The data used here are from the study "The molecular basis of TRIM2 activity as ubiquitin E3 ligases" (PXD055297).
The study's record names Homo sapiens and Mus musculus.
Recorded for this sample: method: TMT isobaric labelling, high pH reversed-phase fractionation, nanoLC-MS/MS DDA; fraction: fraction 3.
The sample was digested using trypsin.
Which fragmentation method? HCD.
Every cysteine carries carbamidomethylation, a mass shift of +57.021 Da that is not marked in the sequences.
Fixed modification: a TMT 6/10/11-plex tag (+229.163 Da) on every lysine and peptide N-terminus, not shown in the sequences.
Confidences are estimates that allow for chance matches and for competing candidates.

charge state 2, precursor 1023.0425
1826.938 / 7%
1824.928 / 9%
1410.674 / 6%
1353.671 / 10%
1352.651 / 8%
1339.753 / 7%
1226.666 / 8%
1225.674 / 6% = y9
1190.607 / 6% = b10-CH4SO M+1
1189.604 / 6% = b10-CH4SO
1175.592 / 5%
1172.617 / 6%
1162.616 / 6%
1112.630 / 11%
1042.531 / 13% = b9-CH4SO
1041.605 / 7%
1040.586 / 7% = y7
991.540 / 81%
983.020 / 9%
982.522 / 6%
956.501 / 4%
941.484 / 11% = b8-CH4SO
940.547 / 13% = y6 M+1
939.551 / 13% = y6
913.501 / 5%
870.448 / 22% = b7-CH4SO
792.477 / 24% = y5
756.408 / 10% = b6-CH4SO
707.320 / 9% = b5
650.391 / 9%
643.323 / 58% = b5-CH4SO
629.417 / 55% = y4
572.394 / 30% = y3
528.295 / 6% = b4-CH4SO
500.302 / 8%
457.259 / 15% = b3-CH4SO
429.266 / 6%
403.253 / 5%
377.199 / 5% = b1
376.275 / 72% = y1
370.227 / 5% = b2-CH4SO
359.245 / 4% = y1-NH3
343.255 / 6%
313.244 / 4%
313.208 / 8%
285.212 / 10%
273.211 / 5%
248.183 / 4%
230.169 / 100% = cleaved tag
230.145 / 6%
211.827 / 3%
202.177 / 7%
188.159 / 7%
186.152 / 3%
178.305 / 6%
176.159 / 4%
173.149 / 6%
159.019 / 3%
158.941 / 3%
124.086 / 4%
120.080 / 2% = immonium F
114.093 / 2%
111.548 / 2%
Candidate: M(+15.99)GSADLNATFYGPVK (confidence 99%)
PTMs: oxidation on M1
Theoretical neutral mass: 2044.0705 Da
Intensity explained: 61%
Bonds covered: 9 of 14
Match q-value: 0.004
Neutral mass: 2044.070 Da
Order not fixed by the main ion series: G2-D5, N7-A8, P13-V14